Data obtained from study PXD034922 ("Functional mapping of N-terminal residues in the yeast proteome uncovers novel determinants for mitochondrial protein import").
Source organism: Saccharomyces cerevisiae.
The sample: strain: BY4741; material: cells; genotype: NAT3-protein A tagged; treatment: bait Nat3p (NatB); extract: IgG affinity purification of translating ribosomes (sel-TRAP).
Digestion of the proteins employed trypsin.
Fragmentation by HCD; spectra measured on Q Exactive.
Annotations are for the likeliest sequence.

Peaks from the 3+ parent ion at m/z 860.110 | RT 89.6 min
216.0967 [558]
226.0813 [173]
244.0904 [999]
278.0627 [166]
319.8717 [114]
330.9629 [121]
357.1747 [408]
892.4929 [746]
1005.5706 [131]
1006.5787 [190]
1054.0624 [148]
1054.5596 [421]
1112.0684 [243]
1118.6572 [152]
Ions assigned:
  892.49 y8
  1005.57 y9 +L
  1118.66 y10 +I
  1054.06 y19²⁺
  244.09 b2 +NE
  357.17 b3 +L
  226.08 b2-H2O
  216.10 a2
Proposed peptide: NELDPEADSFDKVILPIASMFVK (90%)
Elemental formula: C117H184N26O37S | Monoisotopic mass: 2577.3036 Da | Intensity explained: 73% | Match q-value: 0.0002 | Protein: SWI5-dependent HO expression protein 2 (SHE2, P36068) | Protein positions: 83-105 | Species: Saccharomyces cerevisiae